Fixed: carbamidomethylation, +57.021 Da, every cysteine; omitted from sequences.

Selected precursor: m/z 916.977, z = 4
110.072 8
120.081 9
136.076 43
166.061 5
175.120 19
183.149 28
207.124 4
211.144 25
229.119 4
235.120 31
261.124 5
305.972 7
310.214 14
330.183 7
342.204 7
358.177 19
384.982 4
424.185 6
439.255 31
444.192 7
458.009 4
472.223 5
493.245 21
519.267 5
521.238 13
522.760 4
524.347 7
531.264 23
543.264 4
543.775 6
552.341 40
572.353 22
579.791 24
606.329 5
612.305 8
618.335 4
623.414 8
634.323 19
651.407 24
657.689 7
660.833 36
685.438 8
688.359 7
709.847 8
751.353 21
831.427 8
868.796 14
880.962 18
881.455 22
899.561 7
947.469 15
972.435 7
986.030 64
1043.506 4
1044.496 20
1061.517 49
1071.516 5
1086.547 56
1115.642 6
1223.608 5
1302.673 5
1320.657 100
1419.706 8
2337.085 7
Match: (+42.01)-QCIVAHPVNPPYYIPLVELVPHPETAPTTVDR [75%]
Neutral mass: 3663.879 Da
Peak labels:
110.072 8 H immonium
120.081 9 none
136.076 43 Y immonium
166.061 5 none
175.120 19 y_1
183.149 28 IP-CO internal
207.124 4 HP-CO internal
211.144 25 IP internal
229.119 4 VE internal
235.120 31 HP internal
261.124 5 PY internal
305.972 7 none
310.214 14 PLV internal
330.183 7 none
342.204 7 LVE internal
358.177 19 PPY internal
384.982 4 none
424.185 6 PYY internal
439.255 31 PLVE internal
444.192 7 b_3
458.009 4 none
472.223 5 NPPY internal
493.245 21 none
519.267 5 none
521.238 13 PPYY internal
522.760 4 none
524.347 7 none
531.264 23 b_9^2+
543.264 4 b_4
543.775 6 y_10^2+
552.341 40 PLVEL internal
572.353 22 none
579.791 24 b_10^2+
606.329 5 none
612.305 8 y_11^2+
618.335 4 none
623.414 8 none
634.323 19 PPYYI internal
651.407 24 PLVELV internal
657.689 7 y_18^3+
660.833 36 y_12^2+
685.438 8 none
688.359 7 y_6
709.847 8 b_12^2+
751.353 21 b_6
831.427 8 y_15^2+
868.796 14 y_23^3+
880.962 18 y_16^2+
881.455 22 none
899.561 7 none
947.469 15 b_8
972.435 7 none
986.030 64 y_18^2+
1043.506 4 b_9-H2O
1044.496 20 b_9-NH3
1061.517 49 b_9
1071.516 5 none
1086.547 56 y_10
1115.642 6 none
1223.608 5 y_11
1302.673 5 y_23^2+
1320.657 100 y_12
1419.706 8 y_13
2337.085 7 none

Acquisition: The sample derives from Homo sapiens. Recorded for this sample: run type: fraction series; material: kidney cortex biopsy, pooled; fraction: gel slice 16. The peptides result from digestion with trypsin. Instrument of acquisition: Q Exactive HF.